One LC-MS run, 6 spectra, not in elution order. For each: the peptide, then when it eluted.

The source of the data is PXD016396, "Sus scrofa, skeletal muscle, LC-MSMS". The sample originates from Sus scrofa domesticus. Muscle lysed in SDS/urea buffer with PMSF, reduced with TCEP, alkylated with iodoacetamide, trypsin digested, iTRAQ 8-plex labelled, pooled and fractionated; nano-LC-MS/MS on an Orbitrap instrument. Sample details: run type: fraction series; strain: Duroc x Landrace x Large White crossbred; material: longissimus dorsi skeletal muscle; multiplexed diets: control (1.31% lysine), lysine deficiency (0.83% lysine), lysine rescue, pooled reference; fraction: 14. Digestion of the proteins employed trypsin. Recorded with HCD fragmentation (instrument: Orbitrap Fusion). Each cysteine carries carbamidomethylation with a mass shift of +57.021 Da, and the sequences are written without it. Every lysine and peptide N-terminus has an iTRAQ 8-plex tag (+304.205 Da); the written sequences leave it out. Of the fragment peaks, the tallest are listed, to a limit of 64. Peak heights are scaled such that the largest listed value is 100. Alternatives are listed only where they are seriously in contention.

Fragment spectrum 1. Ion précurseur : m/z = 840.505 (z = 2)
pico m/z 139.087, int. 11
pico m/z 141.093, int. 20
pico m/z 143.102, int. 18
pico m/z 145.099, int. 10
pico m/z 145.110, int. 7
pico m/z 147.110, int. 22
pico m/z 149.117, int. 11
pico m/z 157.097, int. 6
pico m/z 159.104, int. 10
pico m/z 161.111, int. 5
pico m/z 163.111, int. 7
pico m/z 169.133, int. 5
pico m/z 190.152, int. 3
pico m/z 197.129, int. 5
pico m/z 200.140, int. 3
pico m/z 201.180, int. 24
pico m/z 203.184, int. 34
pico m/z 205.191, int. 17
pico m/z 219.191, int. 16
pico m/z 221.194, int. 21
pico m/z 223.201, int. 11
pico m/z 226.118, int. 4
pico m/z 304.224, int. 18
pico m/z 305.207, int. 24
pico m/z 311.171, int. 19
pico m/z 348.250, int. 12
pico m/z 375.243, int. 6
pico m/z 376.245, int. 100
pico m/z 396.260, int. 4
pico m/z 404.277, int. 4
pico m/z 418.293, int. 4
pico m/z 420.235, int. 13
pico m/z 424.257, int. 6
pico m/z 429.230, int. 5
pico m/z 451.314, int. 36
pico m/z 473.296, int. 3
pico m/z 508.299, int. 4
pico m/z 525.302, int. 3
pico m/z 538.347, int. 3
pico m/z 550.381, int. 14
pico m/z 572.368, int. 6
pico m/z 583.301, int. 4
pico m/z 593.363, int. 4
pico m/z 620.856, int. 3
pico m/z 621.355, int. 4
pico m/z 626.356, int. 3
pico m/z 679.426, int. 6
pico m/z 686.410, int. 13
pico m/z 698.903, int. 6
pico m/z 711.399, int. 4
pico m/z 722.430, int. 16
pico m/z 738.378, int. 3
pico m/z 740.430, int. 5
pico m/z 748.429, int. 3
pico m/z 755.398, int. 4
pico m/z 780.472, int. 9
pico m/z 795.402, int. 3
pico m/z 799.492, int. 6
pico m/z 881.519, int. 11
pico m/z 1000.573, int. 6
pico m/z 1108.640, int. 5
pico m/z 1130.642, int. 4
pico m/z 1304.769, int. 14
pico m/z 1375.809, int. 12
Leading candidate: APVNITTEVK (0.99)
Peak assignments: 311.17 -> internal-PVN; 348.25 -> a_1; 376.25 -> b_1; 451.31 -> y_1; 473.30 -> b_2; 525.30 -> internal-PVNIT; 550.38 -> y_2; 572.37 -> b_3; 679.43 -> y_3; 686.41 -> b_4; 780.47 -> y_4; 799.49 -> b_5; 881.52 -> y_5; 1108.64 -> y_7; 1130.64 -> b_8; 1304.77 -> y_9
Elution time: 40.7 minutes

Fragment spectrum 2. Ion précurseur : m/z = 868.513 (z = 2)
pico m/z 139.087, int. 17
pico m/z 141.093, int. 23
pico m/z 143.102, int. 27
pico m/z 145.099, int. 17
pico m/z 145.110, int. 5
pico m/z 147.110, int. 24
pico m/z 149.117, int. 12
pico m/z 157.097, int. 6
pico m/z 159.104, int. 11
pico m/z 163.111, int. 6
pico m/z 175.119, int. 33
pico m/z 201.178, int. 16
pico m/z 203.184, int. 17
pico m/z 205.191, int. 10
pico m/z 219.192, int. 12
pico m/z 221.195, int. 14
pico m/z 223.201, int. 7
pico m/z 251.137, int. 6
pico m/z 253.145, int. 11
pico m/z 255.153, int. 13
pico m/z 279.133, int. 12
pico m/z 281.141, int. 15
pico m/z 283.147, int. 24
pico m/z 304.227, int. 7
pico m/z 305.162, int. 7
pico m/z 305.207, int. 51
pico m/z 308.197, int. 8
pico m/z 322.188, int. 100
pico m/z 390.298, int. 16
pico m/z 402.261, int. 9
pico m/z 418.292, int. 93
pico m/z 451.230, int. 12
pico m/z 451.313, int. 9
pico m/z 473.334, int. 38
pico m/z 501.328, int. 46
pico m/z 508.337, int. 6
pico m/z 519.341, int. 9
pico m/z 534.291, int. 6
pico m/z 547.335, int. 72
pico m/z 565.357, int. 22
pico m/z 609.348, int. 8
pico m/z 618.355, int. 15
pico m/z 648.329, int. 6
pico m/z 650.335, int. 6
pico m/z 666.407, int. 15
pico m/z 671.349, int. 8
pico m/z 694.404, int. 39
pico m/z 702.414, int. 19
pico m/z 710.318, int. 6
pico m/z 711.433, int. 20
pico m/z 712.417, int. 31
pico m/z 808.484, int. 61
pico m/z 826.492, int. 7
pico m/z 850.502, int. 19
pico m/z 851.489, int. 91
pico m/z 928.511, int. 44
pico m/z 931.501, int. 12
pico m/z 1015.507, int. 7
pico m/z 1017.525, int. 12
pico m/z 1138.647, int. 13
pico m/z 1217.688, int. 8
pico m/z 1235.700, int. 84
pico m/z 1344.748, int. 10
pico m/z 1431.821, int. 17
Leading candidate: PVPPLPEHGGK (0.99)
Peak assignments: 308.20 -> internal-PPL; 402.26 -> b_1; 451.31 -> y_1; 473.33 -> a_2; 501.33 -> b_2; 508.34 -> y_2; 534.29 -> internal-PPLPE; 565.36 -> y_3; 609.35 -> y_9-H2O²⁺; 618.36 -> y_9²⁺; 671.35 -> internal-PPLPEH; 702.41 -> y_4; 928.51 -> y_6; 1138.65 -> y_8; 1217.69 -> y_9-H2O; 1235.70 -> y_9
Elution time: 33.5 minutes

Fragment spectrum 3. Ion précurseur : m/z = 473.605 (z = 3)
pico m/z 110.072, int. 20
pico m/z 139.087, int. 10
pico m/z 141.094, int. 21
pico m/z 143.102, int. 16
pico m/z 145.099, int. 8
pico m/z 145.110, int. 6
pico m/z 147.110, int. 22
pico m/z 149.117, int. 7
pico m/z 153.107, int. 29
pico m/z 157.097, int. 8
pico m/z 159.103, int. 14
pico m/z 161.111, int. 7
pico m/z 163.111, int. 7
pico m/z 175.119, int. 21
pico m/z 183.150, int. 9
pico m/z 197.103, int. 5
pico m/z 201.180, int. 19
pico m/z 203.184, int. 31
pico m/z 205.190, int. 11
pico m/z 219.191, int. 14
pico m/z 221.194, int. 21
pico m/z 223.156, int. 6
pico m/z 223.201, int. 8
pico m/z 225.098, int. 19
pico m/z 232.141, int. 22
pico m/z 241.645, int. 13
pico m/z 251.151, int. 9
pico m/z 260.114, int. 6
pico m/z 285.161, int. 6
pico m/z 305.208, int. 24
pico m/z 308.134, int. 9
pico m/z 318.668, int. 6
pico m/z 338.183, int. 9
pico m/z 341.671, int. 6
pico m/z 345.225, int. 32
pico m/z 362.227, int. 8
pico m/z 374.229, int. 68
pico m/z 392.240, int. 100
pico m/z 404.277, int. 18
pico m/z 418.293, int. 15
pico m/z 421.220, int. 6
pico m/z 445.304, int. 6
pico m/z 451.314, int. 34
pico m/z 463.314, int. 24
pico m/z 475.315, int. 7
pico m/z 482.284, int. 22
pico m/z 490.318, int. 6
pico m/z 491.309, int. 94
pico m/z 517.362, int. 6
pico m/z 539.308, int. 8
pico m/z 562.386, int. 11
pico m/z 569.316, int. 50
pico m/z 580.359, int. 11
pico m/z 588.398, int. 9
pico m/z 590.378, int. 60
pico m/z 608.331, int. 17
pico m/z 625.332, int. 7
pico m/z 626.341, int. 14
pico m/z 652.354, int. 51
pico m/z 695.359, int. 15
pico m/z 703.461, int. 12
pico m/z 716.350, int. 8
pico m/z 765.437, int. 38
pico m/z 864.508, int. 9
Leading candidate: SVVLM(+15.99)SHLGR (0.99)
Peak assignments: 110.07 -> immonium H; 175.12 -> y_1; 197.10 -> internal-SH-CO; 223.16 -> internal-HL-CO; 225.10 -> internal-SH; 232.14 -> y_2; 241.65 -> y_4²⁺; 251.15 -> internal-HL; 285.16 -> y_5²⁺; 338.18 -> internal-SHL; 345.23 -> y_3; 392.24 -> b_1; 463.31 -> a_2; 482.28 -> y_4; 491.31 -> b_2; 562.39 -> a_3; 569.32 -> y_5; 590.38 -> b_3; 652.35 -> y_6-CH4SO; 703.46 -> b_4; 716.35 -> y_6; 765.44 -> y_7-CH4SO; 864.51 -> y_8-CH4SO
Elution time: 41.6 minutes

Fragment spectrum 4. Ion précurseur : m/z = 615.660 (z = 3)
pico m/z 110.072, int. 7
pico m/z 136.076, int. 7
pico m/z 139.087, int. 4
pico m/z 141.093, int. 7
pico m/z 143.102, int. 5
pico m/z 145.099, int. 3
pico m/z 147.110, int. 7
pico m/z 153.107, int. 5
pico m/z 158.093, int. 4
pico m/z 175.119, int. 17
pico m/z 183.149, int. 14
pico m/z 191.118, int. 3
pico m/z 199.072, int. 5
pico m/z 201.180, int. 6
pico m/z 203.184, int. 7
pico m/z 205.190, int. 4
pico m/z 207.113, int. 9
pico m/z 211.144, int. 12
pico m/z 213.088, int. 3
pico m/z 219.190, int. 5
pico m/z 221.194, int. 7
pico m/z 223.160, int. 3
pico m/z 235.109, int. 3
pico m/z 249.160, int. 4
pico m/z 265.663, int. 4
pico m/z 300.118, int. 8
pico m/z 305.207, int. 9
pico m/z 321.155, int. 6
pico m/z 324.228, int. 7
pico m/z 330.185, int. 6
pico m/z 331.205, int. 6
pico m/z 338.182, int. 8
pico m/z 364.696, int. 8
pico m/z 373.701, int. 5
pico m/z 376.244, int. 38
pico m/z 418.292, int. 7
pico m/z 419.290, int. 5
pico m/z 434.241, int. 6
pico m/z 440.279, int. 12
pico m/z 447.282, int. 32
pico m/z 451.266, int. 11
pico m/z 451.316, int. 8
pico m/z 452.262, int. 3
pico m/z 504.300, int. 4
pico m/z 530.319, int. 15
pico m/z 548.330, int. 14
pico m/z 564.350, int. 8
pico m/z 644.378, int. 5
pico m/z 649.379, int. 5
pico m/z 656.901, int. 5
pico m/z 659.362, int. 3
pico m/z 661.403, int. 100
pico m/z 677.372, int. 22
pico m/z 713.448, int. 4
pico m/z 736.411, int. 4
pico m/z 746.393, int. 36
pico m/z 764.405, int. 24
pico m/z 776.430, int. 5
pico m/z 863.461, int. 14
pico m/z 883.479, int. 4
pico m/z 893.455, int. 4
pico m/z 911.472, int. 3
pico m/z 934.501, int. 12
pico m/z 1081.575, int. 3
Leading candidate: AATESFASDPILYR (0.99)
Peak assignments: 136.08 -> immonium Y; 158.09 -> y_1-NH3; 175.12 -> y_1; 183.15 -> internal-PI-CO; 207.11 -> internal-SF-CO; 211.14 -> internal-PI; 213.09 -> internal-DP; 235.11 -> internal-SF; 300.12 -> internal-SDP; 321.16 -> y_2-NH3; 324.23 -> internal-PIL; 331.21 -> y_5²⁺; 338.18 -> y_2; 376.24 -> b_1; 419.29 -> a_2; 434.24 -> y_3-NH3; 447.28 -> b_2; 451.27 -> y_3; 530.32 -> b_3-H2O; 548.33 -> b_3; 564.35 -> y_4; 644.38 -> y_5-NH3; 649.38 -> a_4; 659.36 -> b_4-H2O; 661.40 -> y_5; 677.37 -> b_4; 736.41 -> a_5; 746.39 -> b_5-H2O; 764.41 -> b_5; 776.43 -> y_6; 863.46 -> y_7; 883.48 -> a_6; 893.46 -> b_6-H2O; 911.47 -> b_6; 934.50 -> y_8; 1081.58 -> y_9
Elution time: 55.0 minutes

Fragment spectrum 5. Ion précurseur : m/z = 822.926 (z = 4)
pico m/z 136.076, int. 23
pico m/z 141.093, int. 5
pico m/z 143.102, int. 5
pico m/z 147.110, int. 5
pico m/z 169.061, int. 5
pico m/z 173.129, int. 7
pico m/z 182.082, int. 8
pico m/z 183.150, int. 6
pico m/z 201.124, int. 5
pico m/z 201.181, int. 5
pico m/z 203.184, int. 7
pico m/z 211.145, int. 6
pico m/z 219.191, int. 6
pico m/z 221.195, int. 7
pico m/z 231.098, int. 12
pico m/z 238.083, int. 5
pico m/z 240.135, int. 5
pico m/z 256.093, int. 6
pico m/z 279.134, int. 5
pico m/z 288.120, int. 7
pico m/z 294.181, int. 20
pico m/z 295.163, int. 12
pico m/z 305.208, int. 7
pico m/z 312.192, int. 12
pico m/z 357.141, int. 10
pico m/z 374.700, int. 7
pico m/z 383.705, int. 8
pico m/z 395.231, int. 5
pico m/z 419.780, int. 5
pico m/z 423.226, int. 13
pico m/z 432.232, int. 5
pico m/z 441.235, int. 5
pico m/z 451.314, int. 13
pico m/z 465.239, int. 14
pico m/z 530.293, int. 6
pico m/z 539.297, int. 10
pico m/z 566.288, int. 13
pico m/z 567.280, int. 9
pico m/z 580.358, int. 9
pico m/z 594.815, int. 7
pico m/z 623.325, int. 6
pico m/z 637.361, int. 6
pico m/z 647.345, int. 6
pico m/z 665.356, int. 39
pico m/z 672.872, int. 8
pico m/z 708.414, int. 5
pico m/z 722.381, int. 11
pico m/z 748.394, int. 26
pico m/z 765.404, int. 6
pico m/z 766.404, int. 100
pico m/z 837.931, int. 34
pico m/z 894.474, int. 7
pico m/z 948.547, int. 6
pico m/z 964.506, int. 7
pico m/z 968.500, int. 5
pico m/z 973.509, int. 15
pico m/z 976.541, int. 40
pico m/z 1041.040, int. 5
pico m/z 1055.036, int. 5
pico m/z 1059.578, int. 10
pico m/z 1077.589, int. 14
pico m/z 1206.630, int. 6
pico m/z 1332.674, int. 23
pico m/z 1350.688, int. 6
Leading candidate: TKPMYDGGTDITGYVLEMQEK (0.90)
Peak assignments: 136.08 -> immonium Y; 419.78 -> b_2²⁺; 451.31 -> y_1; 580.36 -> y_2; 672.87 -> b_6²⁺; 708.41 -> y_3; 837.93 -> b_10²⁺; 894.47 -> b_11²⁺; 964.51 -> b_13-H2O²⁺; 968.50 -> y_5; 973.51 -> b_13²⁺; 1055.04 -> b_14²⁺
Elution time: 59.8 minutes

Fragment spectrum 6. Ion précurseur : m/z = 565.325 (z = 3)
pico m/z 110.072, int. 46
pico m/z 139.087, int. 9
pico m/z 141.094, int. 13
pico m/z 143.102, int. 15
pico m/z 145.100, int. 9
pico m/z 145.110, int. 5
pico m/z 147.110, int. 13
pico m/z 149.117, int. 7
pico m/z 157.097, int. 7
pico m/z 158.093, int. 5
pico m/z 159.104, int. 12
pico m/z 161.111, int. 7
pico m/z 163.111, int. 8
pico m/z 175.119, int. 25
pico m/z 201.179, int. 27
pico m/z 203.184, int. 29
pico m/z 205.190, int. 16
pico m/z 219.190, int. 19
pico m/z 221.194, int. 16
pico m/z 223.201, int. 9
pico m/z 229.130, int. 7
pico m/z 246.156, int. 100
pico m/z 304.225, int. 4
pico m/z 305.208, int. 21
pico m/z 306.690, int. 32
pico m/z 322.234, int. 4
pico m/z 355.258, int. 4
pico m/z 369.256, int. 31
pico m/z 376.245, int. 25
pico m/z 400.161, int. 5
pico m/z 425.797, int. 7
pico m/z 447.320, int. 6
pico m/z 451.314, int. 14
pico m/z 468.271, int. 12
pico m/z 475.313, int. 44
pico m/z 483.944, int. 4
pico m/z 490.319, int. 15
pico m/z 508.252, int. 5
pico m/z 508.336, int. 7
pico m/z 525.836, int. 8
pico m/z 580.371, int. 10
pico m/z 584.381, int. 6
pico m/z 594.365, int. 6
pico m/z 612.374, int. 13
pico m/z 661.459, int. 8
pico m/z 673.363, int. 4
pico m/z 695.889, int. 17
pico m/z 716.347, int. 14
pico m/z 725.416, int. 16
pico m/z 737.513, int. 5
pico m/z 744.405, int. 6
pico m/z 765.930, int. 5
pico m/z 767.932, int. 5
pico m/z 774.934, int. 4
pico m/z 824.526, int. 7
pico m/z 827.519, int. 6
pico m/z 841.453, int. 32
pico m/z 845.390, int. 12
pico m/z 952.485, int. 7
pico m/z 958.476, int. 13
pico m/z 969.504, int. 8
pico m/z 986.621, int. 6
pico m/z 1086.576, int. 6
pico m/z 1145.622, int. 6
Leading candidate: AVHIQPAQEQIR (0.99)
Peak assignments: 110.07 -> immonium H; 158.09 -> y_1-NH3; 175.12 -> y_1; 306.69 -> b_3²⁺; 376.25 -> b_1; 447.32 -> a_2; 475.31 -> b_2; 584.38 -> a_3; 594.37 -> b_3-H2O; 612.37 -> b_3; 673.36 -> y_5; 744.41 -> y_6; 841.45 -> y_7; 952.49 -> y_8-NH3; 969.50 -> y_8
Elution time: 28.5 minutes